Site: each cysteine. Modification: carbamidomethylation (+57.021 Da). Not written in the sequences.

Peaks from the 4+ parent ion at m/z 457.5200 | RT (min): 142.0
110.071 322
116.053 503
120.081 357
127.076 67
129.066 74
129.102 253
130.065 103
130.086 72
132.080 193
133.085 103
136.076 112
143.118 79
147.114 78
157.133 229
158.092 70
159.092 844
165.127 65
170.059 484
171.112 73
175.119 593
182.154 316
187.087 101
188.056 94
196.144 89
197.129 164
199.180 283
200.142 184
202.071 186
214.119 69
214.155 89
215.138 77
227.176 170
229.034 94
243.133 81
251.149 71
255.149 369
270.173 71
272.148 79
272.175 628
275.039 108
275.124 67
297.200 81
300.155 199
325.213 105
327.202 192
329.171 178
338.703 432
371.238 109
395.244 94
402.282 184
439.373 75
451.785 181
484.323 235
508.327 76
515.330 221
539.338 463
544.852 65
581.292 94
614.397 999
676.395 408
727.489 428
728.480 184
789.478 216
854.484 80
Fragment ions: immonium H (110.07) | y1-NH3 (158.09) | y1 (175.12) | int. AAA (214.12) | a2 (214.16) | y4++ (270.17) | int. AAAL (327.20) | y5++ (338.70) | y6++ (395.24) | y3 (402.28) | y7++ (451.79) | y8++ (508.33) | y4 (539.34) | b5-H2O (581.29) | y5 (676.40) | y6 (789.48)
What it could be:
#1 QILEDAAALIIHHVKR - high, 90%
Chemical formula: C82H139N25O22
Monoisotopic mass: 1826.0527 Da
Share of listed intensity explained: 27%
Bond coverage: 7 of 15
Protein: Paired amphipathic helix protein Sin3a (SIN3A, Q96ST3)
Position in protein: 785-800
Protein's organism: Homo sapiens

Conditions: Organism: Homo sapiens. Recorded for this sample: material: primary fibroblasts; treatment: untreated control; extract: nuclear protein fraction; method: LC-MS/MS Q Exactive, data-dependent, label-free. Peptides were generated by digestion with trypsin. Which fragmentation method? HCD.